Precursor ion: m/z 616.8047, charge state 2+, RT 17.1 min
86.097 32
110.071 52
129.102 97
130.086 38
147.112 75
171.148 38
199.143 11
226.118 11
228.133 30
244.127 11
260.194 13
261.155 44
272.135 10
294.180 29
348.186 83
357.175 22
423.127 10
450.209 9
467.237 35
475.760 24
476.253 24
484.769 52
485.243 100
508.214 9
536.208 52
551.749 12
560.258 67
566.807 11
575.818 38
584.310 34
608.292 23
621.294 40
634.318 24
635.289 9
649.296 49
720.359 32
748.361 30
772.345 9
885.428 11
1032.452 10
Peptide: LC(triox)RDLVHSNK 0.85
Mods: trioxidation on C2 | Cleavages seen: 8 of 9 | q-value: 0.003 | Protein's organism: Homo sapiens | Order not shown by the fragments: R3-D4
Annotation: 86.097 imm. L/I | 110.071 imm. H | 129.102 y1-H2O+ | 130.086 y1-NH3+ | 147.112 y1+ | 244.127 y2-NH3+ | 261.155 y2+ | 272.135 int(RD) | 348.186 y3+ | 423.127 int(C(triox)RD) | 467.237 y4-H2O+ | 475.760 y8-H2O++ | 476.253 y8-NH3++ | 484.769 y8++ | 485.243 y4+ | 508.214 a4+ | 536.208 b4+ | 551.749 y9-NH3++ | 560.258 y9++ | 584.310 y5+ | 608.292 parent-NH3++ | 621.294 a5+ | 649.296 b5+ | 748.361 b6+ | 885.428 b7+

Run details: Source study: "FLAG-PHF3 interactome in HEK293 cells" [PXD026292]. The sample material stems from Homo sapiens. Sample details: strain: HEK293T; material: cells (anti-FLAG immunoprecipitate); treatment: empty vector control; time: 48 h after transfection; extract: glycine eluate, trypsin digest. Proteolysis: trypsin. Instrument: Q Exactive; fragmentation: HCD.